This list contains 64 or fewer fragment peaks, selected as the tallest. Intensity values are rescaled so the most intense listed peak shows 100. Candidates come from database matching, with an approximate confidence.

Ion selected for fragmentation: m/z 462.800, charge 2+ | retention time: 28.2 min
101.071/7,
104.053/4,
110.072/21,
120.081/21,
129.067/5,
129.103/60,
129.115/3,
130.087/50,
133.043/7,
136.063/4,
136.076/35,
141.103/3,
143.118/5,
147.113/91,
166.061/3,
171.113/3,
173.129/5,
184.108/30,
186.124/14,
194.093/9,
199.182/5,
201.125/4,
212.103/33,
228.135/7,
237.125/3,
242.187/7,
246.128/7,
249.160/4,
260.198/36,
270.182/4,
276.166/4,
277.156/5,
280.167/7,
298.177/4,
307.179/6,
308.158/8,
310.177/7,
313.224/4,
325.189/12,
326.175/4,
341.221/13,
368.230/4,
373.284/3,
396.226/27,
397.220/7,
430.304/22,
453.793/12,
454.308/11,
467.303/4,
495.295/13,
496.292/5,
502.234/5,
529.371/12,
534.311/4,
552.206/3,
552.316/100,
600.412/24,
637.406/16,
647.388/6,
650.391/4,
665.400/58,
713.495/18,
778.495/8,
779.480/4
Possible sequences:
#1 YIFKLIK, probability 30%
#2 GLGIPNIIK, probability 25%
Measured neutral mass: 923.585 Da
Fragment annotation for the first candidate: F immonium at 120.08; y1-H2O at 129.10; y1-NH3 at 130.09; Y immonium at 136.08; y1 at 147.11; y2-H2O at 242.19; a2 at 249.16; y2 at 260.20; b2 at 277.16; y3 at 373.28; a3 at 396.23; prec-H2O++ at 453.79; b4-H2O at 534.31; b4 at 552.32; a5 at 637.41; b5-H2O at 647.39; b5 at 665.40; b6 at 778.50

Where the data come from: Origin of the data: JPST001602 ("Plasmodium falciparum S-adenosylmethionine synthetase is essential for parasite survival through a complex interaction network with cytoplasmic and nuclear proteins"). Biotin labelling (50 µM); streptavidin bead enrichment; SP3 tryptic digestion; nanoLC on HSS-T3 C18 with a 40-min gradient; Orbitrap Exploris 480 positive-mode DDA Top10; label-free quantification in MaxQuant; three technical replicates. Experimental condition: organism: Plasmodium falciparum; strain: NF54; extract: streptavidin pull-down of biotinylated proteins; method: nanoLC-MS/MS Orbitrap Exploris 480 DDA positive mode. Proteolysis was carried out with trypsin. Fragmentation type: HCD.